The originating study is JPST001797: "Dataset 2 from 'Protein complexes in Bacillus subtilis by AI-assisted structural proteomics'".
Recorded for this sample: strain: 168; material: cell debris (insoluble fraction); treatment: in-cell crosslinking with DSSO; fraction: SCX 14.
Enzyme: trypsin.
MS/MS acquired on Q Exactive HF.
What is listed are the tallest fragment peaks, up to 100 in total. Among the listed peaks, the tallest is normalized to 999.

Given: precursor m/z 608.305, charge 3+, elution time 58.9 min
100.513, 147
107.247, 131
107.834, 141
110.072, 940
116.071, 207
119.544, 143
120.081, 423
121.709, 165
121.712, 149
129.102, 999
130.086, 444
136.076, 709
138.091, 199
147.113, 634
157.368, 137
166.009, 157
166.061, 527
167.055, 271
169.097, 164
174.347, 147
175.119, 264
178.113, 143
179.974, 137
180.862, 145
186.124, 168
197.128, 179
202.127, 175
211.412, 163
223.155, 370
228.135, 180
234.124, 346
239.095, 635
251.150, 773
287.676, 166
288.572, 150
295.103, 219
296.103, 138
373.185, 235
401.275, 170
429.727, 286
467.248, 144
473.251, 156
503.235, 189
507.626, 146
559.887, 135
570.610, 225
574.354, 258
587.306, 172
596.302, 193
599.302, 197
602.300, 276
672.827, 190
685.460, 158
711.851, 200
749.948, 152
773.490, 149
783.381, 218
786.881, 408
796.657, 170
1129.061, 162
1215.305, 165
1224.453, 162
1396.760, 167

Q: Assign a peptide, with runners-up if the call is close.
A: LHIDHELM(ox)DELTNVK
ID confidence: secure, 99%
Not ruled out: nothing close

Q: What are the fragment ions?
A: 110.07 [Imm-H]; 129.10 [y1-H2O]; 130.09 [y1-NH3]; 147.11 [y1]; 223.16 [a2]; 251.15 [b2]; 373.19 [b6²⁺]; 429.73 [b7²⁺]; 503.24 [int HIDH]; 570.61 [y14³⁺]; 574.35 [y5]; 602.30 [precursor-H2O³⁺]; 672.83 [y11²⁺]; 786.88 [y13²⁺]